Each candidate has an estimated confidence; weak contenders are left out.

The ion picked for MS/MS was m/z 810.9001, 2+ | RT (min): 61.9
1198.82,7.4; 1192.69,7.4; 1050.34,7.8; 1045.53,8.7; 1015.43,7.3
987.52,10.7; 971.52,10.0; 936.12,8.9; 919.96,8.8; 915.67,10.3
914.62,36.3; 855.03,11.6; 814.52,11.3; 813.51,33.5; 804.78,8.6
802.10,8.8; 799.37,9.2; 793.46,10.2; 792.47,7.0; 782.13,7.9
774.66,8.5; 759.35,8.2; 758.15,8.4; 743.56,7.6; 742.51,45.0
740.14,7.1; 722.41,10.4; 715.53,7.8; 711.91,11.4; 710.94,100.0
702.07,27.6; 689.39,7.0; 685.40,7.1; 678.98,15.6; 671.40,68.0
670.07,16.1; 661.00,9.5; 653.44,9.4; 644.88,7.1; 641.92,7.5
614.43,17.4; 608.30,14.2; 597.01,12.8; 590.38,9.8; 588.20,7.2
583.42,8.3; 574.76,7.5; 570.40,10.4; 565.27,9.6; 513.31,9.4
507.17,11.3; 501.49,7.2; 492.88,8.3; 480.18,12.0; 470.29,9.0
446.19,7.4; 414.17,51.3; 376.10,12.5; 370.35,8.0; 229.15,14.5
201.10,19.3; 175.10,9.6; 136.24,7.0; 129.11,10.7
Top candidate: SLPMM(ox)MTAAGTVPAAR
Conf.: leaning
Could also be: SLPMMM(ox)TAAGTVPAAR (doubtful); SLPM(ox)MMTAAGTVPAAR (doubtful)
Too few site-determining ions to place the modification firmly.
Neutral mass: 1619.786 Da
Peak identities for the first candidate: 175.10 = y1, 201.10 = b2, 229.15 = y2-NH3, 414.17 = y4, 513.31 = y5, 597.01 = y12 2+, 614.43 = y6, 653.44 = y7-H2O or y13-H2O 2+, 671.40 = y7, 689.39 = b6-H2O, 702.07 = y14-H2O 2+, 710.94 = y14 2+, 742.51 = y8, 743.56 = y8 isotope, 802.10 = prec-H2O 2+, 813.51 = y9, 814.52 = y9 isotope, 914.62 = y10, 915.67 = y10 isotope, 1045.53 = y11, 1192.69 = y12

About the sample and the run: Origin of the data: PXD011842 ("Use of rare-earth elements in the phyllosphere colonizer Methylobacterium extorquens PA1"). Taxonomy: Methylorubrum extorquens PA1. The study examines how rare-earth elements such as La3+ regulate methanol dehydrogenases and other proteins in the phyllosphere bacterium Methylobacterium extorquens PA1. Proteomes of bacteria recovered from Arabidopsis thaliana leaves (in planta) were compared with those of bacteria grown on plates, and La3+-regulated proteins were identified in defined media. Digestion: trypsin. Instrument: Orbitrap Fusion (fragmentation by HCD). MS2 resolution: low (0.5 m/z tolerance).